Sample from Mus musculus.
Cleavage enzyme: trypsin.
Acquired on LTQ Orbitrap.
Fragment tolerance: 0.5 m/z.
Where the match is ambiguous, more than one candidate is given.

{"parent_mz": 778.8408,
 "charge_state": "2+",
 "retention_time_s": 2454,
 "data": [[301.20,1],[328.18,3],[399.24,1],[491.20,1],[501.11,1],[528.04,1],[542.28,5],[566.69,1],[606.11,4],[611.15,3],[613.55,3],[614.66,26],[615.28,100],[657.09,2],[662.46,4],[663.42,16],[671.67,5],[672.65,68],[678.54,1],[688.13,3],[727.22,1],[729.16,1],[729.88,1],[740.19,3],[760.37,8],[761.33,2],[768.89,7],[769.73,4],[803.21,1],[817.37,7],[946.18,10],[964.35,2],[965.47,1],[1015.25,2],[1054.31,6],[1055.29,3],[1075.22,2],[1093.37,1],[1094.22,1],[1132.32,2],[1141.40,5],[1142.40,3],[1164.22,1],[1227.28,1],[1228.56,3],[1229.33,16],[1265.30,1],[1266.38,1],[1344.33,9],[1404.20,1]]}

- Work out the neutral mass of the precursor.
  M = (m/z − 1.00728) × 2 = 1555.667 Da.

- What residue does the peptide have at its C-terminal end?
  It is lysine (K).

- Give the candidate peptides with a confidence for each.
  LVDPGEEC[Carbamidomethyl]DC[Carbamidomethyl]GTAK[Label:13C(6)] (prob. 99%)

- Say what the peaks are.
  328.18	b(3)+
542.28	y(5)+
606.11	y(11)-H2O++
611.15	b(6)+
615.28	y(11)++
663.42	y(12)-H2O++
672.65	y(12)++
740.19	b(7)+
817.37	y(7)+
946.18	y(8)+
1015.25	b(9)+
1132.32	y(10)+
1229.33	y(11)+
1344.33	y(12)+

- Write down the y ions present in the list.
  y5, y7, y8, y10, y11 and y12.

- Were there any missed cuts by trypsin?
  None present.

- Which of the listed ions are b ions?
  b3, b6, b7 and b9.